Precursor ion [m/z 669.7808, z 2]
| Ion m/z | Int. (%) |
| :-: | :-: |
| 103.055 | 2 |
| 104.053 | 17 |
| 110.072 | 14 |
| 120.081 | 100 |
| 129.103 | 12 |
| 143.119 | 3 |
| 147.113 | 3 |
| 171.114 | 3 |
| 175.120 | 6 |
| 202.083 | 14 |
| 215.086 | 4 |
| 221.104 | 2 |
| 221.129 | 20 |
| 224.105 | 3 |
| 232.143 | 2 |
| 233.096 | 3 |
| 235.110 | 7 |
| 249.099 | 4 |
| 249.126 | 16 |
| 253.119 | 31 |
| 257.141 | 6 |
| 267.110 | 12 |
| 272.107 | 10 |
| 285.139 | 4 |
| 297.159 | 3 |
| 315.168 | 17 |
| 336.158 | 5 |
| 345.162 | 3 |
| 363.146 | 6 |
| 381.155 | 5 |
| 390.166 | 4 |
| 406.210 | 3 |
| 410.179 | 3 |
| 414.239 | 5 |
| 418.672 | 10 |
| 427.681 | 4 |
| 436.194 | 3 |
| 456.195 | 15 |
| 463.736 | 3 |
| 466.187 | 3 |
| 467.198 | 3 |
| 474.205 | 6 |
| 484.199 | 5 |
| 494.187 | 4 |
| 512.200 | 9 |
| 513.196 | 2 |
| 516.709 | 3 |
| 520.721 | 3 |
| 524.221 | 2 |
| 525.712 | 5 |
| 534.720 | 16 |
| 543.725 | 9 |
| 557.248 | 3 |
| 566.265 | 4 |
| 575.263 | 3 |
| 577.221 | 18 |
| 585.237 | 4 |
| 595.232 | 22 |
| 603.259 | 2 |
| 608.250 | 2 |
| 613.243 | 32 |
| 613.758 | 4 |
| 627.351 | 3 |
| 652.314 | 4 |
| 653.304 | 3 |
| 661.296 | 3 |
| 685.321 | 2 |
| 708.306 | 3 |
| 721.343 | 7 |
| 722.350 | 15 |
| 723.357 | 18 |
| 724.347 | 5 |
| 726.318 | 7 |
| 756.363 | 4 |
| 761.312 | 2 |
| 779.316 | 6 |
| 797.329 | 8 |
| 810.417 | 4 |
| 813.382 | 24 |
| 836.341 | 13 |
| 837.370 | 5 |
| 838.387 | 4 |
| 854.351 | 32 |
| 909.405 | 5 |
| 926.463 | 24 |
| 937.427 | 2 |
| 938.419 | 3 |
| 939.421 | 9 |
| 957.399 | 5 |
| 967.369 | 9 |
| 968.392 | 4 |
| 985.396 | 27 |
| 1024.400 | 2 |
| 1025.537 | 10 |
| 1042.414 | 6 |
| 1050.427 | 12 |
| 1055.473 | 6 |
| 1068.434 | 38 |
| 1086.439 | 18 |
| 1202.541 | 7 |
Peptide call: EHGGMTPSGMTFS [0.99]
Chemical formula: C55H83N15O20S2
Theoretical neutral mass: 1337.5380 Da
Error: +6.7 ppm
Share of listed intensity explained: 58%
Backbone bonds with an ion: 8 of 12
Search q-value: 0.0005
Neutral mass: 1337.547 Da
Order not shown by the fragments: E1-H2, P7-S8, F12-S13
Fragment matches:
253.119,y2
726.318,y7
267.110,b2
381.155,b4
512.200,b5
613.243,b6
797.329,b8
854.351,b9
427.681,b9^2+
985.396,b10
1086.439,b11
543.725,b11^2+
235.110,y2-H2O
336.158,y3-H2O
467.198,y4-H2O
524.221,y5-H2O
708.306,y7-H2O
249.099,b2-H2O
363.146,b4-H2O
494.187,b5-H2O
595.232,b6-H2O
779.316,b8-H2O
390.166,b8-H2O^2+
836.341,b9-H2O
418.672,b9-H2O^2+
484.199,b10-H2O^2+
1068.434,b11-H2O
534.720,b11-H2O^2+
608.250,b12-H2O^2+
957.399,a10
215.086,internal MT-H2O
221.129,internal TF-CO
233.096,internal MT
249.126,internal TF
474.205,internal PSGMT
104.053,imm(M)
110.072,imm(H)
120.081,imm(F)

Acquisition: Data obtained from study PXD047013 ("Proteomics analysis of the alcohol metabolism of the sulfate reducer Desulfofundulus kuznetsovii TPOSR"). Sample organism: Desulfofundulus sp. TPOSR. Recorded for this sample: strain: TPOSR (DSM 110707); genome: GCF_011393055.1; material: cells; treatment: lactate (20 mM) as electron donor; time: mid-exponential phase. For digestion, trypsin was used. The instrument was Orbitrap Exploris 480, and the fragmentation method was HCD.